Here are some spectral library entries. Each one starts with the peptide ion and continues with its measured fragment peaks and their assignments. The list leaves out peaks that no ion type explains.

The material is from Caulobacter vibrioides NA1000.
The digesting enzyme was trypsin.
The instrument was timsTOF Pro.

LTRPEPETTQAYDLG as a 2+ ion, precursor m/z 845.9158
m/z = 371.242 int = 10 label = b3
m/z = 467.216 int = 8 label = y4
m/z = 538.256 int = 8 label = y5
m/z = 568.289 int = 6 label = b10-H2O++
m/z = 597.333 int = 4 label = b5
m/z = 603.816 int = 5 label = b11-H2O++
m/z = 604.297 int = 10 label = b11-NH3++
m/z = 648.307 int = 4 label = y6-H2O
m/z = 666.314 int = 13 label = y6
m/z = 694.346 int = 30 label = b12++
m/z = 743.345 int = 5 label = b13-NH3++
m/z = 799.383 int = 4 label = b14-H2O++
m/z = 823.437 int = 30 label = b7
m/z = 836.910 int = 5 label = prec-H2O++
m/z = 1025.514 int = 9 label = b9
m/z = 1153.571 int = 11 label = b10
m/z = 1224.621 int = 92 label = b11
m/z = 1387.687 int = 12 label = b12
m/z = 1502.708 int = 100 label = b13
m/z = 1615.795 int = 73 label = b14
m/z = 1690.818 int = 48 label = prec
Match confidence: 99%

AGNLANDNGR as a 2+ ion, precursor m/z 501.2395
m/z = 243.111 int = 12 label = b3
m/z = 346.182 int = 9 label = y3
m/z = 356.189 int = 2 label = b4
m/z = 427.229 int = 3 label = b5
m/z = 558.226 int = 8 label = y5-NH3
m/z = 575.251 int = 65 label = y5
m/z = 629.258 int = 5 label = y6-NH3
m/z = 646.287 int = 100 label = y6
m/z = 759.372 int = 29 label = y7
m/z = 873.413 int = 3 label = y8
m/z = 913.412 int = 4 label = y9-NH3
m/z = 930.434 int = 3 label = y9
Match confidence: 99%

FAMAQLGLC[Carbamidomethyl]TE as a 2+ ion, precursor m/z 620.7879
m/z = 249.105 int = 24 label = y2
m/z = 331.145 int = 75 label = internal-MAQ
m/z = 391.128 int = 17 label = y3-H2O
m/z = 409.138 int = 100 label = y3
m/z = 444.223 int = 27 label = internal-MAQL
m/z = 521.250 int = 21 label = a5
m/z = 549.244 int = 63 label = b5
m/z = 561.232 int = 24 label = y5-H2O
m/z = 579.247 int = 31 label = y5
m/z = 634.333 int = 21 label = a6
m/z = 662.329 int = 53 label = b6
m/z = 692.330 int = 57 label = y6
m/z = 702.322 int = 24 label = b7-NH3
m/z = 719.351 int = 45 label = b7
m/z = 820.392 int = 37 label = y7
m/z = 832.437 int = 31 label = b8
Match confidence: 99%